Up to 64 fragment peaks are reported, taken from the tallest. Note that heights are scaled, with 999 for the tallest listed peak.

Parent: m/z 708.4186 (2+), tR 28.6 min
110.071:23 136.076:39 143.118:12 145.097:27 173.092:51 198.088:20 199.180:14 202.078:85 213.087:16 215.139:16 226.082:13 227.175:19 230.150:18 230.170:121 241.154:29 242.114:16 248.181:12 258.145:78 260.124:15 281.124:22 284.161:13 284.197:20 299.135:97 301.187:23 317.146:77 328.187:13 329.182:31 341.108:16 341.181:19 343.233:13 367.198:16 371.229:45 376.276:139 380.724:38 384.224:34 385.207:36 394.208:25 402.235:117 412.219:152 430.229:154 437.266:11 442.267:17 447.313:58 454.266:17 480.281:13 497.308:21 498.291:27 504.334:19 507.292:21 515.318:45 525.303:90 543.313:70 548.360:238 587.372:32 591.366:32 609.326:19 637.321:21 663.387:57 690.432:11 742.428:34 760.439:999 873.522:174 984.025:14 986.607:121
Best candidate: TASGIIIPDTAK(tmt)
Confidence in the match: 0.99
Formula: C60[13C]4H111N14[15N]O20 | Explained intensity: 79% | Cleavages seen: 10 of 11 | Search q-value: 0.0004 | Observed mass: 1414.823 Da | Order taken from the database: T1-A2
Peak labels:
a2+	145.097
b2+	173.092
int. II-CO	199.180
int. PD	213.087
int. II	227.175
intact tag	230.170
b3-H2O+	242.114
int. SGI	258.145
b3+	260.124
int. GII	284.197
b4-H2O+	299.135
b4+	317.146
int. ASGI	329.182
int. SGII	371.229
y1+	376.276
a5+	402.235
b5-H2O+	412.219
b5+	430.229
y6++	437.266
y2+	447.313
a6+	515.318
b6-H2O+	525.303
b6+	543.313
y3+	548.360
y4+	663.387
y5-H2O+	742.428
y5+	760.439
y6+	873.522
y7+	986.607

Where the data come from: Taxon: Chryseobacterium sp. P567. Sample conditions: strain: WX1; material: cells; time: 24 h; medium: doxycycline degradation medium. Proteolytic enzyme: trypsin. Instrument: Orbitrap Exploris 480; fragmentation: HCD.